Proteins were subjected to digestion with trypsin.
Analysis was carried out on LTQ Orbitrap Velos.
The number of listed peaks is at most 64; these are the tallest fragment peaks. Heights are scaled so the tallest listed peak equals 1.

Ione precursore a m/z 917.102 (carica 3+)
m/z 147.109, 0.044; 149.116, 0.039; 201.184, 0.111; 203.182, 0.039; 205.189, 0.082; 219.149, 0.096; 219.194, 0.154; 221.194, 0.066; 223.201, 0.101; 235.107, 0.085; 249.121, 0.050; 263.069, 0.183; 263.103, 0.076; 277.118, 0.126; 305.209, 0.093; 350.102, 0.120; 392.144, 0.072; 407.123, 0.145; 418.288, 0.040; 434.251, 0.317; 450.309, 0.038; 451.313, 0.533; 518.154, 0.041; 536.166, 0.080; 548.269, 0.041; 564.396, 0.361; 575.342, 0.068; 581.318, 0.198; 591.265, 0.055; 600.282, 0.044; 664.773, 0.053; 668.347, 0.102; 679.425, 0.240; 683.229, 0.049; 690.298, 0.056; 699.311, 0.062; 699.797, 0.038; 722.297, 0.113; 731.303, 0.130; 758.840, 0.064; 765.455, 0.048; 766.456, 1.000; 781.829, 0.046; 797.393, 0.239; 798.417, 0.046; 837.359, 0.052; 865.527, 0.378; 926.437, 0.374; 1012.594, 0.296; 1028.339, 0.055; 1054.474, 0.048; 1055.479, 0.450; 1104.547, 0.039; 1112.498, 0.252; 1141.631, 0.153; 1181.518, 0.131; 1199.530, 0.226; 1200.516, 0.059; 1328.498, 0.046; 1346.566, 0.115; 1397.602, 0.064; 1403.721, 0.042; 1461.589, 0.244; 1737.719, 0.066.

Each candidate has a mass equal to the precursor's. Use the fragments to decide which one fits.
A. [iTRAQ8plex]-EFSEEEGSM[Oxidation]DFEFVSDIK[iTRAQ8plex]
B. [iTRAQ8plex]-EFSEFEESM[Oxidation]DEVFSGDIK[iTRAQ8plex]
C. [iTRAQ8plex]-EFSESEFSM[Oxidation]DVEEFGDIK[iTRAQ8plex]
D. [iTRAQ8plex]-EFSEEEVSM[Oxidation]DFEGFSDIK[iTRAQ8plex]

A fits best.

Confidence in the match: confident
Peak annotations: 451.313: y1, 564.396: y2, 679.425: y3, 766.456: y4, 865.527: y5, 1012.594: y6, 1141.631: y7, 1403.721: y9, 434.251: b1, 581.318: b2, 668.347: b3, 797.393: b4, 926.437: b5, 1055.479: b6, 1112.498: b7, 1199.530: b8, 1346.566: b9, 1461.589: b10, 1737.719: b12, 1181.518: b8-H2O, 235.107: int FS, 249.121: int FE-CO, 263.069: int M[Oxidation]D, 263.103: int DF, 277.118: int FE, 350.102: int SM[Oxidation]D, 392.144: int DFE, 407.123: int GSM[Oxidation]D, 305.209: tag ion